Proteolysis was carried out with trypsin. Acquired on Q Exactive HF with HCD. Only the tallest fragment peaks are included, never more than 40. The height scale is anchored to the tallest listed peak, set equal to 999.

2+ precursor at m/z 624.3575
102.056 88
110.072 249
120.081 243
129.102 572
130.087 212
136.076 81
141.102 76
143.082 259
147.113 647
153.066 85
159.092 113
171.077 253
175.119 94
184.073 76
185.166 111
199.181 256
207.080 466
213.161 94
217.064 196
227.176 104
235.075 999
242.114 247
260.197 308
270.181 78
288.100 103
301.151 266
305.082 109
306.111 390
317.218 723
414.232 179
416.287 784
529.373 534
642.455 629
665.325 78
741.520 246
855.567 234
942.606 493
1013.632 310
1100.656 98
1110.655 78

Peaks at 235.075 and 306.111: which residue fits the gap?
Gap of 71.036 observed, consistent with residue mass 71.037 for alanine (A).

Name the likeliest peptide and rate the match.
M(+15.99)SASNVLIVGLK - almost certain, 99%

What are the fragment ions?
  147.113 y1 +K
  260.197 y2 +L
  317.218 y3 +G
  416.287 y4 +V
  529.373 y5 +I
  642.455 y6 +L
  741.520 y7 +V
  855.567 y8 +N
  942.606 y9 +S
  1013.632 y10 +A
  1100.656 y11 +S
  235.075 b2 +M(+15.99)S
  306.111 b3 +A
  129.102 y1-H2O
  130.087 y1-NH3
  171.077 b2-CH4SO
  217.064 b2-H2O
  242.114 b3-CH4SO
  288.100 b3-H2O
  207.080 a2
  185.166 int VL-CO
  199.181 int LI-CO
  213.161 int VL
  227.176 int LI
  270.181 int IVG
  301.151 int SNV
  414.232 int SNVL

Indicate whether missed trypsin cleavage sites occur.
No missed sites.

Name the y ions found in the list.
y1, y2, y3, y4, y5, y6, y7, y8, y9, y10 and y11.